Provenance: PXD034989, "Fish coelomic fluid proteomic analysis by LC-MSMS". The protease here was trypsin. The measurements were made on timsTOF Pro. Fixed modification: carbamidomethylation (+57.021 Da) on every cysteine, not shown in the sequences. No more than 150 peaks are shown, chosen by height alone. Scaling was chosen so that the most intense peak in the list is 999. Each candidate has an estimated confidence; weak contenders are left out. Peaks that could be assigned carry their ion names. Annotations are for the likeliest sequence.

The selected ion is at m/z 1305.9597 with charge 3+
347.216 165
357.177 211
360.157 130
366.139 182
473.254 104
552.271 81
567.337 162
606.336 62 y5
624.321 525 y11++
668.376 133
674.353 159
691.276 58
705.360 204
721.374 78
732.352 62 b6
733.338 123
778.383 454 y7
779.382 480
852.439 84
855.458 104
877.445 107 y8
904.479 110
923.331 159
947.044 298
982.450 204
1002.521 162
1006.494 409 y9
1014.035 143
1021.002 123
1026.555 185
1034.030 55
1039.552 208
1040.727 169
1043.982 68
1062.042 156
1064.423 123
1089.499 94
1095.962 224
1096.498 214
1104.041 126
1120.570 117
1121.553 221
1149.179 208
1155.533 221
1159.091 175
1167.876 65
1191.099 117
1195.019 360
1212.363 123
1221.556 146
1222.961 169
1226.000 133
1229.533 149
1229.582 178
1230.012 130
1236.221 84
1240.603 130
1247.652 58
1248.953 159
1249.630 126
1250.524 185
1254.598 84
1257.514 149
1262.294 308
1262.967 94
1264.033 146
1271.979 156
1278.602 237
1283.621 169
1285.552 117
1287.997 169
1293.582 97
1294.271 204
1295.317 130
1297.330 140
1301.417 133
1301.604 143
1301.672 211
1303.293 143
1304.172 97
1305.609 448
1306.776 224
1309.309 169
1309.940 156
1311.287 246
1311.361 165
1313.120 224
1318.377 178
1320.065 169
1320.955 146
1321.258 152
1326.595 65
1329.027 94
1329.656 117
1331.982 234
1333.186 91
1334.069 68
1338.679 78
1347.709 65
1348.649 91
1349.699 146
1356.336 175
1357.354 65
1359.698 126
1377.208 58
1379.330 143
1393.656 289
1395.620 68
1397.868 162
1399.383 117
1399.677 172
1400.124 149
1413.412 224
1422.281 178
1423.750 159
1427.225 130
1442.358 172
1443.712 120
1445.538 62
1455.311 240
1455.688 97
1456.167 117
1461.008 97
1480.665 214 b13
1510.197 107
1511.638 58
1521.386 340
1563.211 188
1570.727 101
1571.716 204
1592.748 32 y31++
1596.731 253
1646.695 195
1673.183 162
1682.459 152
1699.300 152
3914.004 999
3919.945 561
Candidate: NEEFLVSTWDATSGSSEDSASNAAIVQLEVGDNVFAR (tentative, 60%); alternatively none of these (tentative, 40%)
Observed mass: 3914.857 Da